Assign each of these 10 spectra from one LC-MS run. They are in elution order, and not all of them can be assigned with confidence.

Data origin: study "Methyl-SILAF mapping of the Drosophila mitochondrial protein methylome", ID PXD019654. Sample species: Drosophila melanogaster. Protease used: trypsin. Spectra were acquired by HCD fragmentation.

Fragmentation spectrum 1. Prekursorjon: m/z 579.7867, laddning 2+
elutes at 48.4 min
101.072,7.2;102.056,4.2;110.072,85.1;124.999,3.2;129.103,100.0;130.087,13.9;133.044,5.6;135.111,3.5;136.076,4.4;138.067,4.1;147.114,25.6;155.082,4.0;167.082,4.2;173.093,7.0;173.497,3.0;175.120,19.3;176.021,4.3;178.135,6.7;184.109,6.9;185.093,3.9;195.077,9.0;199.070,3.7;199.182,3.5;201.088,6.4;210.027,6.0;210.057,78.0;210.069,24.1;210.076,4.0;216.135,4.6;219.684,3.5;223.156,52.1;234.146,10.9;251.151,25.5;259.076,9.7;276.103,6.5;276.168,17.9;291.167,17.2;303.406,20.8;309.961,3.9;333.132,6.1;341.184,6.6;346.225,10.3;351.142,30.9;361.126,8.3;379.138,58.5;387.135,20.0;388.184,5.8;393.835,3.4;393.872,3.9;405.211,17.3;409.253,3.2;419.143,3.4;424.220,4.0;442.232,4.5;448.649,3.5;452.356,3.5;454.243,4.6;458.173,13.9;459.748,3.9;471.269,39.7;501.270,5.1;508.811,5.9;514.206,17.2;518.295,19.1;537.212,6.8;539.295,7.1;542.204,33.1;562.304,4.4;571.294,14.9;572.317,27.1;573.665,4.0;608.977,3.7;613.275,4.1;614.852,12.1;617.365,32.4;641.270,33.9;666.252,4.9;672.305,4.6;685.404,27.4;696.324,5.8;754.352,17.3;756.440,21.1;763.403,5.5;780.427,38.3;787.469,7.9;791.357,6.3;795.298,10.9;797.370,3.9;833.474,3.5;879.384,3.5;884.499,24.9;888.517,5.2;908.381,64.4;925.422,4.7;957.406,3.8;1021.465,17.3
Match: D(-h2o)GSHYVINGSK [fair]; alternatively DGS(-h2o)HYVINGSK [speculative]
The site of the modification is ambiguous.
Peak annotations (best match): 147.114: y1+; 234.146: y2+; 291.167: y3+; 405.211: y4+; 518.295: y5+; 617.365: y6+; 780.427: y7+; 379.138: b4+; 542.204: b5+; 641.270: b6+; 754.352: b7+; 925.422: b9+; 129.103: y1-H2O+; 130.087: y1-NH3+; 216.135: y2-H2O+; 388.184: y4-NH3+; 501.270: y5-NH3+; 763.403: y7-NH3+; 361.126: b4-H2O+; 351.142: a4+; 514.206: a5+; 613.275: a6+; 110.072: immonium H; 136.076: immonium Y

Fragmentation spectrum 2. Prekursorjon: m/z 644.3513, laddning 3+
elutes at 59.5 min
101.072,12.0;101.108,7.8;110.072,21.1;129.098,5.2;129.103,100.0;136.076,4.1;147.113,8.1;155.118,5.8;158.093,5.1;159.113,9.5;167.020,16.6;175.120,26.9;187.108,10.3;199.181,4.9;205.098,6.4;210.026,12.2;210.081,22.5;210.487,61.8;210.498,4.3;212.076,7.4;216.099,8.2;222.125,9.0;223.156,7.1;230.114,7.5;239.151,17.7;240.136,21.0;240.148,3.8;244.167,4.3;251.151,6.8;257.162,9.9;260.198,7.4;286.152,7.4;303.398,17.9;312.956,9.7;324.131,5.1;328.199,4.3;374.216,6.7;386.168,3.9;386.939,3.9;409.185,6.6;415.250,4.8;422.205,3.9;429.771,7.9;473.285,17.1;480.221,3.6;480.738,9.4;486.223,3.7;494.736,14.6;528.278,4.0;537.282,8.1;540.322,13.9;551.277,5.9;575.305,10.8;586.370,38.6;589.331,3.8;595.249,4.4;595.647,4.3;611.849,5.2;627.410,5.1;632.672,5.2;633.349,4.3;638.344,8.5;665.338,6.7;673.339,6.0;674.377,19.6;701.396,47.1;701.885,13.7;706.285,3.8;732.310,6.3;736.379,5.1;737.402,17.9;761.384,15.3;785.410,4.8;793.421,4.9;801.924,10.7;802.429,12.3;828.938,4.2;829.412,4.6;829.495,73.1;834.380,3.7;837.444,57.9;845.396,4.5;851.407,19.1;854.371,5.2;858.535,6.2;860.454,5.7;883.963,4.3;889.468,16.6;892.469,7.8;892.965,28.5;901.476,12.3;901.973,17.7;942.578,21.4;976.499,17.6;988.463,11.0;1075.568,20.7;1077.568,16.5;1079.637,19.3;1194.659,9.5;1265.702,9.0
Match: KQAEAHADHIKDIVAQR as its M+1 isotope [firm]
Peak annotations: 175.120: y1+; 374.216: y3+; 473.285: y4+; 586.370: y5+; 701.396: y6+; 829.495: y7+; 415.250: y7++; 942.578: y8+; 1079.637: y9+; 540.322: y9++; 1194.659: y10+; 1265.702: y11+; 633.349: y11++; 701.885: y12++; 737.402: y13++; 801.924: y14++; 837.444: y15++; 901.476: y16++; 257.162: b2+; 328.199: b3+; 528.278: b5+; 665.338: b6+; 736.379: b7+; 851.407: b8+; 988.463: b9+; 494.736: b9++; 551.277: b10++; 158.093: y1-NH3+; 286.152: y2-NH3+; 828.938: y15-NH3++; 892.469: y16-H2O++; 892.965: y16-NH3++; 239.151: b2-H2O+; 240.136: b2-NH3+; 834.380: b8-NH3+; 486.223: b9-NH3++; 101.108: a1+; 638.344: parent-NH3+++; 223.156: int. HI-CO; 251.151: int. HI; 324.131: int. HAD; 409.185: int. AEAH; 101.072: immonium Q; 110.072: immonium H; 802.429: y14++ M+1; 901.973: y16++ M+1

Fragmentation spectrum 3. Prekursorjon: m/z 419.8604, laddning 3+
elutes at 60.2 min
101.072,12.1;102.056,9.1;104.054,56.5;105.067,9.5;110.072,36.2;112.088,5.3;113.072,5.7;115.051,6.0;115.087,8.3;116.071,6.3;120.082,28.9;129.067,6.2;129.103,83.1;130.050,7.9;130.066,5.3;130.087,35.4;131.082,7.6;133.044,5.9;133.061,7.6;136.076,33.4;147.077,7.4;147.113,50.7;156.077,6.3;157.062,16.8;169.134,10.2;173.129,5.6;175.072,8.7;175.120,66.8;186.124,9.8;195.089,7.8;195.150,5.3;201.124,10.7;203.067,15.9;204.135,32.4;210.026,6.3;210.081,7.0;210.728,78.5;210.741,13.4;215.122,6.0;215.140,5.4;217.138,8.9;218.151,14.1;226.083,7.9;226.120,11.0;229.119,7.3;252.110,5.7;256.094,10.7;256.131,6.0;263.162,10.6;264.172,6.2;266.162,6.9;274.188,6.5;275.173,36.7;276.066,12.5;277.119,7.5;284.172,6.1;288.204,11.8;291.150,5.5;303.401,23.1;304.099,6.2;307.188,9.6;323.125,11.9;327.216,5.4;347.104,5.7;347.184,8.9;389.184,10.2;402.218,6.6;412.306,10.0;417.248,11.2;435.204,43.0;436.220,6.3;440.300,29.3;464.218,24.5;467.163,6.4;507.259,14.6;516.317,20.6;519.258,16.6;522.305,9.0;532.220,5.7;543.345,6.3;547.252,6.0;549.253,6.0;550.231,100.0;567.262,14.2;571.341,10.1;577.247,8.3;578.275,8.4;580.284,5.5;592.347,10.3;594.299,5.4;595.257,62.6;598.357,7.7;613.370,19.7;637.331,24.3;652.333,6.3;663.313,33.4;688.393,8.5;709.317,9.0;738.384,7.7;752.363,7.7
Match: KYN(deam)GMIDC(cam)AGK [good]
Peak annotations: 147.113: y1+; 204.135: y2+; 275.173: y3+; 435.204: y4+; 550.231: y5+; 663.313: y6+; 464.218: b4+; 595.257: b5+; 129.103: y1-H2O+; 130.087: y1-NH3+; 186.124: y2-H2O+; 532.220: y5-H2O+; 389.184: b3-H2O+; 577.247: b5-H2O+; 264.172: a2+; 436.220: a4+; 567.262: a5+; 304.099: int. N(deam)GM; 347.104: int. DC(cam)A; 467.163: int. YN(deam)GM; 104.054: immonium M; 133.044: immonium C(cam); 136.076: immonium Y

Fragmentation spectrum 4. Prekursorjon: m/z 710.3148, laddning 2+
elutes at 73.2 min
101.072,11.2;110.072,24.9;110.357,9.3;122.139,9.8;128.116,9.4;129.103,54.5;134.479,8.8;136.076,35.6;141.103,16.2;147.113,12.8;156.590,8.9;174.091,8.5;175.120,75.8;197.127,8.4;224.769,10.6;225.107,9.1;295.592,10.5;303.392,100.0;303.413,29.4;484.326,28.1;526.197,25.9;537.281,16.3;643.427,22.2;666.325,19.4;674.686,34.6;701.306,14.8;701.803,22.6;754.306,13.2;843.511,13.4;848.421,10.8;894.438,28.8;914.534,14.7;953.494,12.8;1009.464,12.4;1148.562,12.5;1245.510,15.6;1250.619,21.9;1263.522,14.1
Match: KMEDVEESFQR with a sodium ion in place of a proton (+21.982 Da) (unlocalised) [good]
Peak annotations: 175.120: y1+; 537.281: y4+; 666.325: y5+; 894.438: y7+; 1009.464: y8+; 526.197: b4+; 754.306: b6+; 1245.510: b10+; 701.306: parent-H2O++; 701.803: parent-NH3++; 101.072: immonium Q

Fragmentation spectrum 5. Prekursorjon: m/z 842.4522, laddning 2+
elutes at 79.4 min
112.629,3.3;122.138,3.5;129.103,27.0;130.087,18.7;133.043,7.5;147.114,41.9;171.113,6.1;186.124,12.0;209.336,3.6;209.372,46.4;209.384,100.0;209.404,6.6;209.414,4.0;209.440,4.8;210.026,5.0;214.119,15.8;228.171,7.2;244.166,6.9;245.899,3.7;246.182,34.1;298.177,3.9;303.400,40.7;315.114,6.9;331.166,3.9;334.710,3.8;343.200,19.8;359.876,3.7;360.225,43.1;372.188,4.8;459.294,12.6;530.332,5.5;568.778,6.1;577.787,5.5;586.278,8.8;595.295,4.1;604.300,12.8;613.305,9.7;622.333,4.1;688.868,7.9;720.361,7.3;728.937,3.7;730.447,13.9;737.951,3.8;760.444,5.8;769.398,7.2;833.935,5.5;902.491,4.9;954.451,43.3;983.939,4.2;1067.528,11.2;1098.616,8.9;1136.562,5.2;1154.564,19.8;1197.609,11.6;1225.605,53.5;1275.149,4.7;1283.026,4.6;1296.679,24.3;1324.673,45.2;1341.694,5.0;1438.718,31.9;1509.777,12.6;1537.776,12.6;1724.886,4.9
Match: ATC(cam)PRPVGDLSAVNVK [firm]
Peak annotations: 147.114: y1+; 246.182: y2+; 360.225: y3+; 459.294: y4+; 530.332: y5+; 730.447: y7+; 902.491: y9+; 1098.616: y11+; 586.278: b5+; 954.451: b9+; 1067.528: b10+; 1154.564: b11+; 577.787: b11++; 1225.605: b12+; 613.305: b12++; 1324.673: b13+; 1438.718: b14+; 1537.776: b15+; 769.398: b15++; 129.103: y1-H2O+; 130.087: y1-NH3+; 228.171: y2-H2O+; 343.200: y3-NH3+; 315.114: b3-H2O+; 1136.562: b11-H2O+; 568.778: b11-H2O++; 604.300: b12-H2O++; 1197.609: a12+; 1296.679: a13+; 833.935: parent-NH3++; 171.113: int. AV; 186.124: int. VN-CO; 214.119: int. VN; 372.188: int. SAVN; 622.333: int. PRPVGD; 133.043: immonium C(cam)

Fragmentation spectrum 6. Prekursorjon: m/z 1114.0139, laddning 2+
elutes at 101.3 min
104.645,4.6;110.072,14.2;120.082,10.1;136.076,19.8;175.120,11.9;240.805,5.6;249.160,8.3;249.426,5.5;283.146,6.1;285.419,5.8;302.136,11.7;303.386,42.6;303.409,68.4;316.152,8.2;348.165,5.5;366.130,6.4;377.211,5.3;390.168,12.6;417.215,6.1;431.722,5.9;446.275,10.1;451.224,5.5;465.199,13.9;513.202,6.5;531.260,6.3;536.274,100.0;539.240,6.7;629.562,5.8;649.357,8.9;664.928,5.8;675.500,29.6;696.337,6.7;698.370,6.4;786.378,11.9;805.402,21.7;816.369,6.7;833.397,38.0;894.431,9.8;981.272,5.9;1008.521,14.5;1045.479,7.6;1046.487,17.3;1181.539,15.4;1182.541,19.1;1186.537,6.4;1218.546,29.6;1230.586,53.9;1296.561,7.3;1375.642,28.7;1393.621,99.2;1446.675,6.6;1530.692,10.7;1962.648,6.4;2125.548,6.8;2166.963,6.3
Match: LYNSAFHPDTGELQNFC(cam)GR as its M+1 isotope [good]
Peak annotations: 175.120: y1+; 539.240: y4+; 894.431: y7+; 1181.539: y10+; 1296.561: y11+; 1393.621: y12+; 1530.692: y13+; 696.337: b6+; 833.397: b7+; 1045.479: b9+; 531.260: b5-H2O+; 816.369: b7-NH3+; 249.160: a2+; 805.402: a7+; 110.072: immonium H; 120.082: immonium F; 136.076: immonium Y; 1046.487: b9+ M+1; 1182.541: y10+ M+1

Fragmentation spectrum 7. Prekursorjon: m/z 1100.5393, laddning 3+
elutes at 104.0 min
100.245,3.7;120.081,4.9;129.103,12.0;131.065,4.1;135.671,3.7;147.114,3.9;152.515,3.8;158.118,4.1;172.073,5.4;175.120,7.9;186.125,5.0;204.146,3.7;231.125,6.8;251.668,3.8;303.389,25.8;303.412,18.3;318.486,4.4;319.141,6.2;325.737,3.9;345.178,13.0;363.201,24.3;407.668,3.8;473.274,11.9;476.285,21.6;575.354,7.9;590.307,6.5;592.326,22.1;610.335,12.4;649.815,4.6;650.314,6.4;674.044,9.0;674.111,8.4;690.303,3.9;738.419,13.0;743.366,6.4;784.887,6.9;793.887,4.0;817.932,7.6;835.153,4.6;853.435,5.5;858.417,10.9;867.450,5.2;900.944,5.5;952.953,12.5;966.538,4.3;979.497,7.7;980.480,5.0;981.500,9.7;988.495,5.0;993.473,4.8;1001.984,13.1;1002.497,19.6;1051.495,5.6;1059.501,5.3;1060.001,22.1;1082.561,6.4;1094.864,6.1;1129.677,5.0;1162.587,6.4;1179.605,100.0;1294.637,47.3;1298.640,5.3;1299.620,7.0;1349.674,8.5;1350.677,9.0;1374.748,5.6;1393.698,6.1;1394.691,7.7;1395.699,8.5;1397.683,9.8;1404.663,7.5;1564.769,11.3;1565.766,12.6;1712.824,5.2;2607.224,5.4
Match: KTDKHPASNFGDVSTFGNVDPTNEYVISTR as its M+3 isotope [tentative]; alternatively KTDKHPASNFGDVSTFGN(deam)VDPTNEYVISTR as its M+2 isotope [tentative]
A deamidated peptide is hard to tell from a heavier isotope of the unmodified one.
Peak annotations (best match): 175.120: y1+; 363.201: y3+; 476.285: y4+; 575.354: y5+; 738.419: y6+; 867.450: y7+; 981.500: y8+; 1082.561: y9+; 1179.605: y10+; 590.307: y10++; 1294.637: y11+; 1393.698: y12+; 1564.769: y14+; 345.178: b3+; 473.274: b4+; 610.335: b5+; 979.497: b9+; 649.815: b12++; 1397.683: b13+; 1001.984: b19++; 1059.501: b20++; 1162.587: y10-NH3+; 592.326: b5-H2O+; 858.417: b16-NH3++; 993.473: b19-NH3++; 172.073: int. GN; 319.141: int. NFG; 120.081: immonium F; 650.314: b12++ M+1; 1060.001: b20++ M+1; 1394.691: y12+ M+1; 1395.699: y12+ M+2; 1565.766: y14+ M+1

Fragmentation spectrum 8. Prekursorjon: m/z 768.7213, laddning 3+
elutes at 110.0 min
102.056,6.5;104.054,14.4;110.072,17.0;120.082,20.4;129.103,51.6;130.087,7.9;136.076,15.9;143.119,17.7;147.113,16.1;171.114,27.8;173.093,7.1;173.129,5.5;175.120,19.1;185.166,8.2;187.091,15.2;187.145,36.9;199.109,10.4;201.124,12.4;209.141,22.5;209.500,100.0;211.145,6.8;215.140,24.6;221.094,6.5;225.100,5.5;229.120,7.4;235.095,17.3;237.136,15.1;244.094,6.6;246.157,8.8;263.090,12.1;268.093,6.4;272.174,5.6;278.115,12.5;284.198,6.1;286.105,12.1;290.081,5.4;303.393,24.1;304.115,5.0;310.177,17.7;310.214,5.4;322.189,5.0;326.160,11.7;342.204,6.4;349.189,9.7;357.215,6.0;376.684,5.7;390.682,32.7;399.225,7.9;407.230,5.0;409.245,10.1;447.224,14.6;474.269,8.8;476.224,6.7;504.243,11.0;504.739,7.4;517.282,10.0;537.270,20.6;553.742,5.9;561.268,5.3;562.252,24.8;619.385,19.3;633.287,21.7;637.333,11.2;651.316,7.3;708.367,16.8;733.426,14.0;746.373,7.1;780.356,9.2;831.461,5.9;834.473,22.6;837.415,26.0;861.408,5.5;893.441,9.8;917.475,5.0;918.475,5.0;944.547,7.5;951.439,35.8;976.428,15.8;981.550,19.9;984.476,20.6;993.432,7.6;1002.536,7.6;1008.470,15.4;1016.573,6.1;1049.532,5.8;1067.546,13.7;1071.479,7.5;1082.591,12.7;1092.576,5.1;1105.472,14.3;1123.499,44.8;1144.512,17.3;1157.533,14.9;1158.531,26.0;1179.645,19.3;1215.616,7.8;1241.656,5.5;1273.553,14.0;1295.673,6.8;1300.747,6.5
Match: RWGHNELDDPTFTNPLVYK as its M+2 isotope [firm]
Peak annotations: 147.113: y1+; 310.177: y2+; 409.245: y3+; 619.385: y5+; 733.426: y6+; 834.473: y7+; 981.550: y8+; 1082.591: y9+; 1179.645: y10+; 537.270: b4+; 651.316: b5+; 326.160: b5++; 780.356: b6+; 390.682: b6++; 893.441: b7+; 447.224: b7++; 1008.470: b8+; 504.739: b8++; 1123.499: b9+; 562.252: b9++; 129.103: y1-H2O+; 130.087: y1-NH3+; 553.742: b9-NH3++; 310.214: int. PLV; 561.268: int. PTFTN; 102.056: immonium E; 110.072: immonium H; 120.082: immonium F; 136.076: immonium Y

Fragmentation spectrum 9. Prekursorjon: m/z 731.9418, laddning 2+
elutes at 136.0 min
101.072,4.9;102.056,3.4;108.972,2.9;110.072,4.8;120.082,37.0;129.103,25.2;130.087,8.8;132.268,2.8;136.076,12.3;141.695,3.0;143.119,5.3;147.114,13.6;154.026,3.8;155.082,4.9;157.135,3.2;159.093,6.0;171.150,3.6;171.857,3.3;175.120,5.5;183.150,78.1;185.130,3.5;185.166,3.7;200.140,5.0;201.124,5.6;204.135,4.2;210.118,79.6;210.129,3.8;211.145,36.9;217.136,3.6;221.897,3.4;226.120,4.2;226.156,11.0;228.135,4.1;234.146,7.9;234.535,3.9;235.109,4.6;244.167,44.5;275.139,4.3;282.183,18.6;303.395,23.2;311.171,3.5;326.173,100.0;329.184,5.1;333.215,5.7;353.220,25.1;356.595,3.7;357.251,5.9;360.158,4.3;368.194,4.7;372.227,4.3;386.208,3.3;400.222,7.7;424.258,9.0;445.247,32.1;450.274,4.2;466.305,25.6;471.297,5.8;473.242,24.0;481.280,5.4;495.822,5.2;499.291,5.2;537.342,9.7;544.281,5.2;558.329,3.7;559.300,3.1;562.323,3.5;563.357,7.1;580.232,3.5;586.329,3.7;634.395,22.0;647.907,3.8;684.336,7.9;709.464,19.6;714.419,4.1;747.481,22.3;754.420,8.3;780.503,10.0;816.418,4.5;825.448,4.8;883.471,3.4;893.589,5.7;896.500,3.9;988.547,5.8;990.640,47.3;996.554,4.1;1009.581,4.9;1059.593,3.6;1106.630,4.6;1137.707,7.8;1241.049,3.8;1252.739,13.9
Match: PIDFPIAPALAIPK [firm]
Peak annotations: 147.114: y1+; 244.167: y2+; 357.251: y3+; 709.464: y7+; 780.503: y8+; 893.589: y9+; 990.640: y10+; 495.822: y10++; 1137.707: y11+; 1252.739: y12+; 211.145: b2+; 326.173: b3+; 473.242: b4+; 754.420: b7+; 1106.630: b11+; 129.103: y1-H2O+; 130.087: y1-NH3+; 226.156: y2-H2O+; 183.150: a2+; 445.247: a4+; 157.135: int. IA-CO; 185.130: int. IA; 282.183: int. PIA; 353.220: int. IAPA; 360.158: int. DFP; 450.274: int. PIAPA; 466.305: int. PALAI; 563.357: int. PIAPAL; 120.082: immonium F

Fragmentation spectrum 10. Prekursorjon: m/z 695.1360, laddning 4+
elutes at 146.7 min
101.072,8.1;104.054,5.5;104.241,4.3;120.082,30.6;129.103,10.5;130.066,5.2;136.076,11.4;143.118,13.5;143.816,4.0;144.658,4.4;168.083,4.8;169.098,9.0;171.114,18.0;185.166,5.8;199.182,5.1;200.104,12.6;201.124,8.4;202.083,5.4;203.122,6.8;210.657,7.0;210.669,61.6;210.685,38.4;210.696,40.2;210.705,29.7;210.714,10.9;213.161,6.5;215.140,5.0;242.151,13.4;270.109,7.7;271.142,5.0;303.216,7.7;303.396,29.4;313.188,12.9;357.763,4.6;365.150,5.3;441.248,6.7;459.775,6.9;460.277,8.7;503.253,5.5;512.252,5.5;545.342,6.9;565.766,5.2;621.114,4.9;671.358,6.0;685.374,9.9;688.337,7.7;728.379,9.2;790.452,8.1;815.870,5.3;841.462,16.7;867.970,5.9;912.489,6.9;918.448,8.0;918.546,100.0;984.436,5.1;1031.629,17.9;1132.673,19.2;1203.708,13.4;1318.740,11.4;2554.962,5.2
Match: IGIAAQMVGLAQGTFDATIPYLLERK as its M+1 isotope [good]
Peak annotations: 303.216: y2+; 545.342: y4+; 918.546: y7+; 459.775: y7++; 1031.629: y8+; 1132.673: y9+; 1203.708: y10+; 1318.740: y11+; 171.114: b2+; 685.374: b7+; 841.462: b9+; 129.103: y1-H2O+; 867.970: y15-NH3++; 143.118: a2+; 242.151: int. GIA; 271.142: int. AAQ; 313.188: int. LAQ; 101.072: immonium Q; 104.054: immonium M; 120.082: immonium F; 136.076: immonium Y; 460.277: y7++ M+1